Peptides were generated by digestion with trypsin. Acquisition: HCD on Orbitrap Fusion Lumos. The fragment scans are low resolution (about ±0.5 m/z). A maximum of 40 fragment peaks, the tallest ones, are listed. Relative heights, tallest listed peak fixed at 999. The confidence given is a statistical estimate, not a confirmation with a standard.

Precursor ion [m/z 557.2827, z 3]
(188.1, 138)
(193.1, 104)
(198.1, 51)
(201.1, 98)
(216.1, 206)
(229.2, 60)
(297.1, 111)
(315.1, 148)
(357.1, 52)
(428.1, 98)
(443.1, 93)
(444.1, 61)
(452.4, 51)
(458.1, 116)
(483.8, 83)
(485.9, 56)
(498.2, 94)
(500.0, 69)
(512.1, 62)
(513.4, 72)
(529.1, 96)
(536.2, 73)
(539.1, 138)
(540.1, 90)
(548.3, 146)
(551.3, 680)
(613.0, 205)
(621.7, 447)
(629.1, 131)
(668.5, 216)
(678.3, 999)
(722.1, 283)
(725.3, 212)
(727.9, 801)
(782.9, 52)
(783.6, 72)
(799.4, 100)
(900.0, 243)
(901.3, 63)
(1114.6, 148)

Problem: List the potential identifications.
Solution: NTVLQDVTAVMHEGR
P(correct): 99%
Not ruled out: none in contention

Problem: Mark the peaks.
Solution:
y4: 498.2
y5: 629.1
y7: 799.4
y10: 1114.6
y11^2: 621.7
y12^2: 678.3
y13^2: 727.9
y13^3: 485.9
b2: 216.1
b3: 315.1
b4: 428.1
b2-H2O: 198.1
b3-H2O: 297.1
a2: 188.1
p-H2O^3: 551.3

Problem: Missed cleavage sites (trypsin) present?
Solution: Count: 0.